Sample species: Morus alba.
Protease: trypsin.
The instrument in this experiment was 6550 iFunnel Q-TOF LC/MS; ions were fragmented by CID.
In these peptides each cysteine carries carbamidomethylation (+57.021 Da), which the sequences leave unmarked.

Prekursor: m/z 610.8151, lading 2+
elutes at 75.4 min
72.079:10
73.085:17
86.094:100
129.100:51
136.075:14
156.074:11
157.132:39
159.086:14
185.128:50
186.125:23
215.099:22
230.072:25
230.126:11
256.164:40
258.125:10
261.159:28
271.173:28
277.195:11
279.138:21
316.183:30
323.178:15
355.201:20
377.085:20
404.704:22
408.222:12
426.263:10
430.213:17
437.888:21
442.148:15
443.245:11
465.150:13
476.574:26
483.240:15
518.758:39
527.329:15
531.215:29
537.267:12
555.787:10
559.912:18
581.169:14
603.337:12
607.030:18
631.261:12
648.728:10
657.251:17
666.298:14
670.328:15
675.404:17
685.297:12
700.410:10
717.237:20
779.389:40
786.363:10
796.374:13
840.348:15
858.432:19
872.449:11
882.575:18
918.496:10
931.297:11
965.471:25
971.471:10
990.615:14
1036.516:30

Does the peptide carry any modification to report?
No modifications to list.

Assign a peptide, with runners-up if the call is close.
LAAWLEEFNK
Probability correct: 90%

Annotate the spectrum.
261.159	y2
408.222	y3
537.267	y4
666.298	y5
779.389	y6
965.471	y7
483.240	y7²⁺
1036.516	y8
518.758	y8²⁺
185.128	b2
256.164	b3
157.132	a2
86.094	Imm-L/I